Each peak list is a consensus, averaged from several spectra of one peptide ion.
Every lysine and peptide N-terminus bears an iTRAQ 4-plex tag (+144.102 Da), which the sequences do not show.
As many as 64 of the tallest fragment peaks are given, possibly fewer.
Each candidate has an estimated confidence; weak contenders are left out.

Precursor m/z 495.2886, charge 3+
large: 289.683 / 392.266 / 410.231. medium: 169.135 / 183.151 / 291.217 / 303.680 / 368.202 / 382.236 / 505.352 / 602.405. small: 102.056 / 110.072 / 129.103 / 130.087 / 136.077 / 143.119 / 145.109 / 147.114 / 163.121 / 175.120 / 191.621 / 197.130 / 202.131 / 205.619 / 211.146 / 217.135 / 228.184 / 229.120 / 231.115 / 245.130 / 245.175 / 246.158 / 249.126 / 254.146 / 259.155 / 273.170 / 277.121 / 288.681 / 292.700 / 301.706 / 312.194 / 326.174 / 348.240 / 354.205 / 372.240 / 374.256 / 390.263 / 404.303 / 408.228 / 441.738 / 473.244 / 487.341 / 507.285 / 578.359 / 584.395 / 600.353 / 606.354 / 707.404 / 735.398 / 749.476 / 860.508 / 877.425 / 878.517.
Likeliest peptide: GAHPVEFPLTK
Reliability: secure
Alternative assignments: nothing close
Modified residues: only the fixed ones | Intensity explained: 76% | Cleavages seen: 10 of 10 | Residues whose order the peaks leave open: none
Fragment annotation: 410.231 = b3; 392.266 = y2; 382.236 = a3; 291.217 = y1; 602.405 = y4; 368.202 = b6 2+; 169.135 = int. PV-CO; 505.352 = y3; 303.680 = b5 2+; 183.151 = int. PL-CO; 273.170 = b2; 301.706 = y4 2+; 110.072 = imm H; 145.109 = whole tag; 254.146 = b4 2+; 197.130 = int. PV; 326.174 = int. PVE; 211.146 = int. PL; 735.398 = b6; 205.619 = b3 2+; 749.476 = y5; 292.700 = y4-H2O 2+; 606.354 = b5; 441.738 = b7 2+; 245.175 = a2; 374.256 = y2-H2O; 584.395 = y4-H2O; 249.126 = int. EF-CO; 878.517 = y6; 202.131 = b1; 578.359 = a5; 507.285 = b4; 217.135 = int. FP-CO; 312.194 = int. PLT; 487.341 = y3-H2O; 102.056 = imm E; 229.120 = int. VE; 473.244 = int. PVEF; 245.130 = int. FP; 860.508 = y6-H2O; 707.404 = a6; 277.121 = int. EF

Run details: Source species: Plasmodium falciparum. The technique used to fragment the peptides was HCD.